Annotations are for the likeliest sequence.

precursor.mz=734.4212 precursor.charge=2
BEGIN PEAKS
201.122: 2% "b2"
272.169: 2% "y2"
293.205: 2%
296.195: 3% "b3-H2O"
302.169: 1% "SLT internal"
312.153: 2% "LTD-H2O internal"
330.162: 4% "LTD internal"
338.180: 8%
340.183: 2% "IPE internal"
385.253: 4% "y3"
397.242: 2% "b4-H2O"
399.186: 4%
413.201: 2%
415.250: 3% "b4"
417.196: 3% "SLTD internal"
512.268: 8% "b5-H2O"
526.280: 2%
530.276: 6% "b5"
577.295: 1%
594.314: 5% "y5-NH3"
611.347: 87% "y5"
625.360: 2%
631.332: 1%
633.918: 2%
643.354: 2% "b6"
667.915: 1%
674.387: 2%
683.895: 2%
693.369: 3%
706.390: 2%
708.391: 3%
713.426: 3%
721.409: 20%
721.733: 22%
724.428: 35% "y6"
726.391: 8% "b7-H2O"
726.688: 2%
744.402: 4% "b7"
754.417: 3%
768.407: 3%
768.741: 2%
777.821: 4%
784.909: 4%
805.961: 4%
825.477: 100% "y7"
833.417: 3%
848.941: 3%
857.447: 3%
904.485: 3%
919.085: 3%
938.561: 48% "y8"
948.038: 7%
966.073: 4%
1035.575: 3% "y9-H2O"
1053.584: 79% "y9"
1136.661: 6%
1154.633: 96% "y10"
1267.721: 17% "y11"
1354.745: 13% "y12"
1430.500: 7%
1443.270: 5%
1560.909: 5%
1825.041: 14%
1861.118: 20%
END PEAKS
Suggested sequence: LSLTDITIPELPR
Estimated probability: 99%
Modified residues: none
Molecular formula: C66H114N16O21
Calculated monoisotopic mass: 1466.8344 Da
Backbone bonds with an ion: 10 of 12
Precursor neutral mass: 1466.828 Da
Residues the ladder does not order: P9-E10, P12-R13

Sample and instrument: Source species: Physcomitrium patens. Digestion protease: trypsin. Run on LTQ Orbitrap Velos.